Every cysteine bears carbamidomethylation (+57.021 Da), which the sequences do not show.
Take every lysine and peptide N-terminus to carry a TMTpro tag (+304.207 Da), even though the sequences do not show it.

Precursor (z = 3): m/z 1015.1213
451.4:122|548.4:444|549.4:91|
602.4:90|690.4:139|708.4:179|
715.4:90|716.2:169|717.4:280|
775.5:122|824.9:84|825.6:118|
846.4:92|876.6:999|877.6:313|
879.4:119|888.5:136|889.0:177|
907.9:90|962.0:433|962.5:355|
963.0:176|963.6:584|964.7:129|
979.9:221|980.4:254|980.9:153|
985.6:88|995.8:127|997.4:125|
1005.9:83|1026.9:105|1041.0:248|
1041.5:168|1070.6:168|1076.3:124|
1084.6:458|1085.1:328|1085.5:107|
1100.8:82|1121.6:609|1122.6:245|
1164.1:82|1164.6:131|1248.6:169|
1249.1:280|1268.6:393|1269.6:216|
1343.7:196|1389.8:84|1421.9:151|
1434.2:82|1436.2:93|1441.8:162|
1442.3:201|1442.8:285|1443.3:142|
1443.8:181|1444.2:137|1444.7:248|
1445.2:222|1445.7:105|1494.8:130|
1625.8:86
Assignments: 876.6 -> y5; 1121.6 -> b7; 963.6 -> y6; 1084.6 -> b16++; 548.4 -> y2; 962.0 -> y14++; 1268.6 -> b8; 877.6 -> y5 iso1; 717.4 -> b4; 1041.0 -> b15++; 1122.6 -> b7 iso1; 1269.6 -> b8 iso1; 708.4 -> y3; 1248.6 -> b19++; 888.5 -> y13++; 1494.8 -> b10; 964.7 -> y6 iso1; 451.4 -> y1; 775.5 -> y11++; 846.4 -> b5; 549.4 -> y2 iso1; 602.4 -> b3; 1625.8 -> b11; 1164.1 -> y17++
First choice: PAEDECDFPEMCTGHSPACPK, 0.99
Modified residues: only the fixed ones | Chemical formula: C115[13C]14H197N29[15N]4O43S4 | Calculated mass: 3042.3477 Da | Precursor mass error: -1.8 ppm | Matched intensity: 51% | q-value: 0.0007 | Protein match: ADAM metallopeptidase domain 7 (ADAM7, A0A5K1VF20) | Residues whose order the peaks leave open: P1-E3, C6-D7, P9-E10, C12-H15, P17-A18

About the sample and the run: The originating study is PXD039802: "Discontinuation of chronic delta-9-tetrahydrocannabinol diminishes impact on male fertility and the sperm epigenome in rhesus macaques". In terms of species, the sample is from Macaca mulatta. Conditions of this sample: run type: fraction series; material: seminal fluid; mixed conditions: pre-THC, moderate THC, heavy THC and post-discontinuation samples plus pooled reference. Digestion: trypsin. Data were collected on Orbitrap Fusion. Expect fragment mass errors of up to 0.5 m/z.